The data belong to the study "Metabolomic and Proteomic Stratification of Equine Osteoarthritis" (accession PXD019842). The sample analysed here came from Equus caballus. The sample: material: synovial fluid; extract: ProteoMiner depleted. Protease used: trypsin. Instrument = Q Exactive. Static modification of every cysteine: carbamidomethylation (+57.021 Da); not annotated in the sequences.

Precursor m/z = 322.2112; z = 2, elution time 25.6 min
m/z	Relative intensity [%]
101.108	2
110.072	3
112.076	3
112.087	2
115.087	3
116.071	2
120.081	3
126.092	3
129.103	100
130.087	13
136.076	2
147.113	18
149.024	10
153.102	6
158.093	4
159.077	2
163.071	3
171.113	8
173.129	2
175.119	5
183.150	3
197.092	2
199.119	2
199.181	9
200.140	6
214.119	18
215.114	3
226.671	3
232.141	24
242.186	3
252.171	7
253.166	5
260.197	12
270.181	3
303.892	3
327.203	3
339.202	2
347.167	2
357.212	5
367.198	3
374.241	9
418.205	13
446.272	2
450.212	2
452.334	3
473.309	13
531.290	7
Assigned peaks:
147.113  y1 +K
260.197  y2 +L
374.241  y4 +GG
473.309  y5 +V
171.113  b2 +GL
270.181  b3 +V
327.203  b4 +G
129.103  y1-H2O
130.087  y1-NH3
357.212  y4-NH3
153.102  b2-H2O
252.171  b3-H2O
242.186  a3
214.119  internal VGG
101.108  Imm-K
Best candidate: GLVGGLK
ID confidence: 0.98
Competing matches: none close
Modified residues: none
Molecular formula: C29H54N8O8
Calculated monoisotopic mass: 642.4065 Da
Mass error: +2.2 ppm
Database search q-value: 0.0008
Neutral mass: 642.408 Da
Order not shown by the fragments: G1-L2